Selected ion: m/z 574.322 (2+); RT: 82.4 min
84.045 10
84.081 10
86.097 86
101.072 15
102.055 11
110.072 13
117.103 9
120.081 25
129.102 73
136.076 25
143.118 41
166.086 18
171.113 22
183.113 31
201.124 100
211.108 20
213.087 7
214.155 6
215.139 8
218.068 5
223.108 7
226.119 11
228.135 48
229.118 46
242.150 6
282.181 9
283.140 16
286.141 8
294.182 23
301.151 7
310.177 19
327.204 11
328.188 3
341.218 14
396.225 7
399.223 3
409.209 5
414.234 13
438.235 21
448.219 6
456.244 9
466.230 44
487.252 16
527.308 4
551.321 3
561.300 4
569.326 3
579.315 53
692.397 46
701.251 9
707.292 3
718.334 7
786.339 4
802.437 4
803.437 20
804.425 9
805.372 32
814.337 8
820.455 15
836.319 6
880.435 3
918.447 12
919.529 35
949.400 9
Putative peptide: EVVQILGDKF (99%)
PTMs: none
Chemical formula: C53H86N12O16
Calculated monoisotopic mass: 1146.6285 Da
Matched intensity: 71%
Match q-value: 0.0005
Source protein: Inosine triphosphate pyrophosphatase (ITPA, Q9BY32)
Taxon: Homo sapiens
Order not fixed by the main ion series: E1-V2
Annotated peaks: 84.045 immonium E-H2O, 84.081 immonium K-NH3, 86.097 immonium L/I, 101.072 immonium Q, 102.055 a1, 120.081 immonium F, 143.118 int LG-CO, 166.086 y1, 171.113 int LG, 201.124 a2, 211.108 b2-H2O, 214.155 int QI-CO, 228.135 int VQ, 229.118 b2, 242.150 int QI, 286.141 int LGD, 294.182 y2, 301.151 int GDK, 310.177 b3-H2O, 327.204 int VVQ, 328.188 b3, 341.218 int VQI, 399.223 int ILGD, 409.209 y3, 414.234 int LGDK, 438.235 b4-H2O, 448.219 y4-H2O, 456.244 b4, 466.230 y4, 551.321 b5-H2O, 561.300 y5-H2O, 569.326 b5, 579.315 y5, 692.397 y6, 802.437 y7-H2O, 803.437 y7-NH3, 820.455 y7, 919.529 y8

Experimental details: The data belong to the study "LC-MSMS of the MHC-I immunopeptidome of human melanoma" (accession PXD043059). Sample species: Homo sapiens. Undigested sample; no protease applied. Data acquired on orbitrap.